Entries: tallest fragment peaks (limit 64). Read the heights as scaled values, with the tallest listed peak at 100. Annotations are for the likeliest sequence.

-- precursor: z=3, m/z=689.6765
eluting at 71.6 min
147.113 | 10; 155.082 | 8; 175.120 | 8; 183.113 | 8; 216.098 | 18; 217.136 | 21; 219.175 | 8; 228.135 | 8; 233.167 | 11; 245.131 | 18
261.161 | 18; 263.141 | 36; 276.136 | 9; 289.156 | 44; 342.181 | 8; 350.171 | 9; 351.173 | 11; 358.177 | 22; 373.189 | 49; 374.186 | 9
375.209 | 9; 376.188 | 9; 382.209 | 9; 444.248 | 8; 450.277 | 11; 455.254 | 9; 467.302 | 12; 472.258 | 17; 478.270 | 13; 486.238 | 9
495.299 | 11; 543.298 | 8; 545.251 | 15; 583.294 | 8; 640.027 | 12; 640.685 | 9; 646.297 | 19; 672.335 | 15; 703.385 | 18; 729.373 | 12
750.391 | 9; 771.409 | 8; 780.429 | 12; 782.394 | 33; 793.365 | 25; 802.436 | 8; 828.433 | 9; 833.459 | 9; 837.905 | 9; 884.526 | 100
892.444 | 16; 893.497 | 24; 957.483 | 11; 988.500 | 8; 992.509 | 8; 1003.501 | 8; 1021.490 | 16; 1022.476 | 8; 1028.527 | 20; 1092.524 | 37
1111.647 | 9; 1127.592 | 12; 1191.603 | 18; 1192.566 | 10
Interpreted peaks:
| m/z | ion |
|---|---|
| 147.11 | y1 |
| 351.17 | y3 |
| 545.25 | y5 |
| 646.30 | y6 |
| 793.37 | y7 |
| 892.44 | y8 |
| 1021.49 | y9 |
| 1092.52 | y10 |
| 1191.60 | y11 |
| 782.39 | y14^2+ |
| 289.16 | b2 |
| 376.19 | b3 |
| 729.37 | y7-64 |
| 1127.59 | y11-64 |
| 750.39 | y14-64^2+ |
| 837.91 | y15-17^2+ |
| 358.18 | b3-18 |
| 486.24 | b4-18 |
| 583.29 | b5-18 |
| 957.48 | b8-18 |
| 1028.53 | b9-18 |
| 261.16 | a2 |
| 373.19 | int(QPF) |
| 472.26 | int(PFQV) |
| 543.30 | int(PFQVA) |
| 672.34 | int(PFQVAE) |
Proposed sequence: [+27.9949]-FLSQPFQVAEVFTGHM[+15.9949]GK [moderate]
Measured neutral mass: 2066.008 Da

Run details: Source species: Homo sapiens. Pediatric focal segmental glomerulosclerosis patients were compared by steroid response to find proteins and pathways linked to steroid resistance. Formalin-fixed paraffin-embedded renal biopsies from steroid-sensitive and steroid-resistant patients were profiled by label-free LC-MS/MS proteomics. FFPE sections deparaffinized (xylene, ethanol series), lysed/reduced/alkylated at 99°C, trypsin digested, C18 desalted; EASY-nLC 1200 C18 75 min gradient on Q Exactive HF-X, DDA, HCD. Experimental condition: material: kidney biopsy, formalin-fixed paraffin-embedded; clinical group: focal segmental glomerulosclerosis (children). Proteolytic enzyme: trypsin. These are HCD spectra.